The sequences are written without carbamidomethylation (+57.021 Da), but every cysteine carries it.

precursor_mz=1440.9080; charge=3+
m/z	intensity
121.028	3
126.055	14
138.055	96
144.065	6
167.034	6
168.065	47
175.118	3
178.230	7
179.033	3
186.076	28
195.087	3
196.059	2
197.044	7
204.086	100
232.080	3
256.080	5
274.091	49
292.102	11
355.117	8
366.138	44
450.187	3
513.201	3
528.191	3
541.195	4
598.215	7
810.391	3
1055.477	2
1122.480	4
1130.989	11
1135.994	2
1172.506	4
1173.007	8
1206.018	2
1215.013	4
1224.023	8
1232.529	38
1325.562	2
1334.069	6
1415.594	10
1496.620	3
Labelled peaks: oxonium HexNAc fragment 138.055, oxonium HexNAc fragment 144.065, oxonium HexNAc-2H2O 168.065, y_1 175.118, oxonium HexNAc-H2O 186.076, b_2 195.087, oxonium HexNAc 204.086, oxonium NeuAc-H2O 274.091, oxonium NeuAc 292.102, b_3 355.117, oxonium HexHexNAc 366.138, a_4 513.201, oxonium Hex2HexNAc 528.191, b_4 541.195, b_5 598.215, y_6 810.391, Y0^2+ 1130.989, Y1^2+ 1232.529, Y2^2+ 1334.069
Peptide: GHCWGPGPTQCVN[+2059.7349]CSQFLR
Confidence: 0.90
Modifications: an N-glycan of composition HexNAc4Hex5Fuc1NeuAc1 on N13; Error: -1.2 ppm; Explained intensity: 83%; Source protein: Receptor tyrosine-protein kinase erbB-2 (ERBB2, P04626); Protein positions: 518-536; Neutral mass: 4319.702 Da; Stretches of unproven order: G1-H2, P6-N13, C14-L18

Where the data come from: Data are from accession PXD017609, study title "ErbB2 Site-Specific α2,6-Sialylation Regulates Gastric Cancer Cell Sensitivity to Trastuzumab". Sample species: Homo sapiens. Experimental condition: material: ErbB2 immunoprecipitate, gel band. Peptides were generated by digestion with trypsin. Spectra were recorded on Orbitrap Fusion using HCD fragmentation.